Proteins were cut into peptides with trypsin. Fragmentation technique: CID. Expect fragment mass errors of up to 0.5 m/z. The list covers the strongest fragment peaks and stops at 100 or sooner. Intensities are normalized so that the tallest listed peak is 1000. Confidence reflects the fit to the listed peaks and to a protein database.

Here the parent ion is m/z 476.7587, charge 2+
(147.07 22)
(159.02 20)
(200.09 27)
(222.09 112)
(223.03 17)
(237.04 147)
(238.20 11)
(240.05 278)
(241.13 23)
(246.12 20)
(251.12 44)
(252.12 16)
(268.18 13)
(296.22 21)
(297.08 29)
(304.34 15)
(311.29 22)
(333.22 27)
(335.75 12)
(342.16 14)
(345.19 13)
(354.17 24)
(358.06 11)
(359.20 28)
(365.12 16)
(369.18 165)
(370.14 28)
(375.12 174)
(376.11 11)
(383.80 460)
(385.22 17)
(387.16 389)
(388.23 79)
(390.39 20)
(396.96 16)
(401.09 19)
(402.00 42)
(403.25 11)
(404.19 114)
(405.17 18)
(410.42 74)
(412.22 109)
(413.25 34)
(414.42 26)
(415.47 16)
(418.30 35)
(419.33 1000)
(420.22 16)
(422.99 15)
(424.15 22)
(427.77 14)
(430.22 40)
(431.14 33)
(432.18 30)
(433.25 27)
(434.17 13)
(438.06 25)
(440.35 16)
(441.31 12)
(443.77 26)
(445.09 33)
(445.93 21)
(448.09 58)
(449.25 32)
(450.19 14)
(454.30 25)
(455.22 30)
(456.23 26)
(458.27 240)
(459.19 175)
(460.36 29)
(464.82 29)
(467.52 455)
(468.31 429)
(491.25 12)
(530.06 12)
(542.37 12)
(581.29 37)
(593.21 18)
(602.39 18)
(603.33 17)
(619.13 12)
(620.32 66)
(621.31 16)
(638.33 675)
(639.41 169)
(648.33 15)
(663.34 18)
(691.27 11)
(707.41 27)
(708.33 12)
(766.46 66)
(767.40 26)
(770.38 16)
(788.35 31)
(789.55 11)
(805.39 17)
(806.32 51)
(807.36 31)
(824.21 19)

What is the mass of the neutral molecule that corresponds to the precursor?
The expression (m/z − 1.00728) × 2 evaluates to 951.503 Da.

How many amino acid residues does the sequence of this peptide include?
It contains 9 residues.

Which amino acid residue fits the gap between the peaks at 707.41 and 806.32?
Gap 98.91: valine (V), residue mass 99.07.

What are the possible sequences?
DAKGTFSVK
Confidence in the match: very strong

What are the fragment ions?
y1 at 147.07, y3 at 333.22, y5 at 581.29, y6 at 638.33, y7 at 766.46, y7^2+ at 383.80, y8^2+ at 419.33, b5^2+ at 237.04, b7 at 707.41, b8 at 806.32, b8^2+ at 404.19, b3-H2O at 297.08, b5-H2O at 455.22, b8-H2O at 788.35, p-H2O^2+ at 467.52, y6 isotope at 639.41, b7 isotope at 708.33, y7 isotope at 767.40, b8-H2O isotope at 789.55, b8 isotope at 807.36

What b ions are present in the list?
b5, b7 and b8.

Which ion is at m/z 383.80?
m/z 383.80 represents y7^2+, namely the last 7 residues (KGTFSVK), charge 2+.

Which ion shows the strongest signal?
The signal at m/z 419.33 corresponds to y8^2+, namely the last 8 residues (AKGTFSVK), charge 2+.